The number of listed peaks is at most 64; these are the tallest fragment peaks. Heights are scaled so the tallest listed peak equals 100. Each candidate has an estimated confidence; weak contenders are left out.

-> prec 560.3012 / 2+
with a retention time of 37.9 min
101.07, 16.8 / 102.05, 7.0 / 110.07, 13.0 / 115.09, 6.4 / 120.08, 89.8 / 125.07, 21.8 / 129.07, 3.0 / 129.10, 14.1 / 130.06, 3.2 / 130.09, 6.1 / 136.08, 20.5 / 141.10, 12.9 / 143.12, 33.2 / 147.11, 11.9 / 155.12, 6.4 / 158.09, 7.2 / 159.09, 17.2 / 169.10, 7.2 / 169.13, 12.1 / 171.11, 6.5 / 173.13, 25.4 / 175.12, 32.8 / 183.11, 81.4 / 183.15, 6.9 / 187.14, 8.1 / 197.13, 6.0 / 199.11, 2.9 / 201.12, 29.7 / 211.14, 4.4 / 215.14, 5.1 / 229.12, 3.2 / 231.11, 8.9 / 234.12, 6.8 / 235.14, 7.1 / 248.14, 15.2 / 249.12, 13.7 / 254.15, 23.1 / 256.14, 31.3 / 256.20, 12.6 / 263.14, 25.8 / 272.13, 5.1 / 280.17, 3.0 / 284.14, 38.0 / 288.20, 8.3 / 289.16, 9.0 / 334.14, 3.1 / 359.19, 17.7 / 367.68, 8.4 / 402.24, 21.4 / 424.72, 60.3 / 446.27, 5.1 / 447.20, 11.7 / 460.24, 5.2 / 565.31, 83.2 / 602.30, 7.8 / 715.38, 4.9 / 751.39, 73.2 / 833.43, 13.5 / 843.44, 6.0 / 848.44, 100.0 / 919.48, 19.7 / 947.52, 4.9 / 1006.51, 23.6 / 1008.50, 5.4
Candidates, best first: {"LSAPWYLNR": 0.99}
Formula: C53H78N14O13; Theoretical neutral mass: 1118.5873 Da; Protein: Beta-hexosaminidase subunit alpha (HEXA, P06865); Species: Homo sapiens
What each peak is: y6 (848.44); y4 (565.31); b2-H2O (183.11); y5 (751.39); y6++ (424.72); int. PW (284.14); y1 (175.12); int. PW-CO (256.14); b2 (201.12); a2 (173.13); y8 (1006.51); b3-H2O (254.15); y3 (402.24); imm Y (136.08); y7 (919.48); imm W (159.09); int. AP-CO (141.10); int. PWY (447.20); y2 (289.16); y5-NH3++ (367.68); int. AP (169.10); y1-NH3 (158.09); y7++ (460.24); y2-NH3 (272.13)

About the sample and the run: Sample from Homo sapiens. Recorded for this sample: run type: fraction series; strain: HCCLM3; material: cells; health: hepatocellular carcinoma; method: Q Exactive, data-dependent LC-MS/MS. The spectra were recorded with HCD fragmentation.